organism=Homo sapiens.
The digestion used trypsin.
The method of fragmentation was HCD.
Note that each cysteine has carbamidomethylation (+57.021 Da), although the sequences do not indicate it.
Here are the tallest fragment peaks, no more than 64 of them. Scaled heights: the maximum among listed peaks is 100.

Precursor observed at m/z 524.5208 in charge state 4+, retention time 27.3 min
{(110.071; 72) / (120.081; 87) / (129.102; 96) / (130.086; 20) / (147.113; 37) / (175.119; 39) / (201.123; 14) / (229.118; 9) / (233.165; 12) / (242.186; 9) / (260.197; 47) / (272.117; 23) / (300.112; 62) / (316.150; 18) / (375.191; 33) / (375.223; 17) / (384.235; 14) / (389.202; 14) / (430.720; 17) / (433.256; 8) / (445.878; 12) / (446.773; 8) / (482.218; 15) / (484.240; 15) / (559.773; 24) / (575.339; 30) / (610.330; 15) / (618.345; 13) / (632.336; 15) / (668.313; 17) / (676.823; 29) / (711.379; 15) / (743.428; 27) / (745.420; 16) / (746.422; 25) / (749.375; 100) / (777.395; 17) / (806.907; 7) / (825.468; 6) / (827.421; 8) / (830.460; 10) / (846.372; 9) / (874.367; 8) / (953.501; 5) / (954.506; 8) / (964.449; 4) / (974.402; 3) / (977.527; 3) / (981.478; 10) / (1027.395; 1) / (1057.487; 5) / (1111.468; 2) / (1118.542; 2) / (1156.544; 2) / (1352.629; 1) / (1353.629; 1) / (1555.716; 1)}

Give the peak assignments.
129.102: y1-H2O
120.081: Imm-F
110.071: Imm-H
260.197: y2
147.113: y1
575.339: y5
676.823: b11++
743.428: y7
559.773: b9++
130.086: y1-NH3
316.150: int SLD
668.313: b11-NH3++
375.223: y3
482.218: int HALC
484.240: int PASLD
981.478: b8
830.460: y8
242.186: b2
433.256: b4-NH3
964.449: b8-NH3
977.527: y9
1118.542: b9
1353.629: b11 iso1
1352.629: b11

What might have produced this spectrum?
KIHALCEEHFSPASLDLK
Est. probability: 99%

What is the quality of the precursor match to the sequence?
Taking 524.5215 as the calculated m/z, the error equals -1.3 ppm.

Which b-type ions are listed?
b2, b8, b9 and b11.

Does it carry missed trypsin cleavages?
Cleavage was missed after K1, for a total of 1.

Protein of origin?
Endoribonuclease Dicer (DICER1, Q9UPY3), residues 354 to 371.